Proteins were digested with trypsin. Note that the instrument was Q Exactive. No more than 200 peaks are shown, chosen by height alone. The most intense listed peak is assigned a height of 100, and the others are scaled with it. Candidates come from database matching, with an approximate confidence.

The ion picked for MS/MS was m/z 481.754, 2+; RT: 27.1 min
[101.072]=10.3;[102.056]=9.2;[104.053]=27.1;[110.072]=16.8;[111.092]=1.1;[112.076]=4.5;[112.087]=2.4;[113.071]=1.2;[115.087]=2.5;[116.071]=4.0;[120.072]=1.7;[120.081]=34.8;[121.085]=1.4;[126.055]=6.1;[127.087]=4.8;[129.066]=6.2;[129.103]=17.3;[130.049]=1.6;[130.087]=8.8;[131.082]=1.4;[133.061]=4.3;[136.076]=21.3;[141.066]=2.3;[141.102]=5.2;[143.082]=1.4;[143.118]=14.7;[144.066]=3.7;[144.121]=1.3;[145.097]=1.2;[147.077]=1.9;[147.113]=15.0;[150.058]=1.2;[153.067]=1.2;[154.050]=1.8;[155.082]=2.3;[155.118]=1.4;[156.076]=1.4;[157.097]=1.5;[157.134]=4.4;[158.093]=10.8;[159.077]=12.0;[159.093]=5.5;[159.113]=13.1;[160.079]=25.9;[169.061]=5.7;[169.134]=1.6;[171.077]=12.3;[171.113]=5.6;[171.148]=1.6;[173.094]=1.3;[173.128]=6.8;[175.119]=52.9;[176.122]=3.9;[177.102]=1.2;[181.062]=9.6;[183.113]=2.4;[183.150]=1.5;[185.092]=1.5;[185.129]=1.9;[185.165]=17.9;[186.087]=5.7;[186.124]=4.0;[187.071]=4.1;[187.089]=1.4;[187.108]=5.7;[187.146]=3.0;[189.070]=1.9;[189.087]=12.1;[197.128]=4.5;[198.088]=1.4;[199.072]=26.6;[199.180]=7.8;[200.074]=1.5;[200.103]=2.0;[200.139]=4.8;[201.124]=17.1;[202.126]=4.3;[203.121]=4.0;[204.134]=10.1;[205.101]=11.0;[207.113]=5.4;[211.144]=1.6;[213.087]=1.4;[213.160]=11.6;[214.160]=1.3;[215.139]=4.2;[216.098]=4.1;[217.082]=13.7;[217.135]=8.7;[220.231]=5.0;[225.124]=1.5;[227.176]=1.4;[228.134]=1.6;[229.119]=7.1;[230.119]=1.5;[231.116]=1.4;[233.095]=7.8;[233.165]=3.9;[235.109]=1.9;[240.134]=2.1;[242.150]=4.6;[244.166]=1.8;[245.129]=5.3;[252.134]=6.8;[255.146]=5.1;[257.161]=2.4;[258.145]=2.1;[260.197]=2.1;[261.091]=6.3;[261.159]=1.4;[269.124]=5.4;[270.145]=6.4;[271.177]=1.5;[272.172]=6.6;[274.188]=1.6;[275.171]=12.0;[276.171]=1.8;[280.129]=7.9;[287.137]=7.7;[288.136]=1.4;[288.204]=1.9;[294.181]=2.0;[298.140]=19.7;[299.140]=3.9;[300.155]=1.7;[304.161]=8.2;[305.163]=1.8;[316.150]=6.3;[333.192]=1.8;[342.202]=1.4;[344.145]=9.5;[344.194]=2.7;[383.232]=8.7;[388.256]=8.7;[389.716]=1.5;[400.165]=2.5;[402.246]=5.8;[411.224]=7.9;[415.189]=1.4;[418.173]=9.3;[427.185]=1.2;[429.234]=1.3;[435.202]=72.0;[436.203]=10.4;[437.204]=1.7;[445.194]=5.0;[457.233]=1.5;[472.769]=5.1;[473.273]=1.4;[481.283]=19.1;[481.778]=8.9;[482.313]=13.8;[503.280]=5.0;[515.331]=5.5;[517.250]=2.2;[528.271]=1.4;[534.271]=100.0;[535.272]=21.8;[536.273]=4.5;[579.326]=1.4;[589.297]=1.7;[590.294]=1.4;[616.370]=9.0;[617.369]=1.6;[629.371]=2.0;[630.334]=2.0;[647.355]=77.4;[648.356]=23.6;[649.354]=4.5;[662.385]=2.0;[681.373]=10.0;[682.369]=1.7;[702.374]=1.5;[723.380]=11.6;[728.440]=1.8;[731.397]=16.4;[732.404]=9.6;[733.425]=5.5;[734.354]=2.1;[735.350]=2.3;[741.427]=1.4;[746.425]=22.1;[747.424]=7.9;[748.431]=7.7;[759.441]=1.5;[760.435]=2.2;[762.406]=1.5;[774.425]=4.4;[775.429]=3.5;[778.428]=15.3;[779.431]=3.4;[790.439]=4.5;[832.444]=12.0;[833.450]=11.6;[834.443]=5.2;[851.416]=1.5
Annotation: 175.12 [y1 +R], 304.16 [y2 +E], 435.20 [y3 +M], 534.27 [y4 +V], 647.36 [y5 +L], 746.43 [y6 +V], 217.08 [b2 +ES], 316.15 [b3 +V], 429.23 [b4 +L], 158.09 [y1-NH3], 287.14 [y2-NH3], 418.17 [y3-NH3], 517.25 [y4-NH3], 630.33 [y5-NH3], 199.07 [b2-H2O], 298.14 [b3-H2O], 411.22 [b4-H2O], 102.06 [a1], 189.09 [a2], 159.11 [internal SV-CO], 185.17 [internal VL-CO], 187.11 [internal SV], 203.12 [internal VM-CO], 213.16 [internal VL], 231.12 [internal VM], 261.09 [internal ME], 104.05 [M immonium], 112.09 [R-NH3 immonium], 176.12 [y1 13C], 200.07 [b2-H2O 13C], 305.16 [y2 13C], 436.20 [y3 13C], 437.20 [y3 13C2], 535.27 [y4 13C], 536.27 [y4 13C2], 648.36 [y5 13C], 649.35 [y5 13C2], 747.42 [y6 13C]
Assignment: ESVLVMER
Conf.: 0.99
Modifications: none
Molecular formula: C40H71N11O14S
Calculated mass: 961.4903 Da
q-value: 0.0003
Order taken from the database: E1-S2
Likely interfering peptide: MTDLDLAGK, 2+, precursor 482.25. Ions: 147.11 [y1], 204.13 [y2], 233.10 [b2], 275.17 [y3], 388.26 [y4], 503.28 [y5], 616.37 [y6], 731.40 [y7], 832.44 [y8]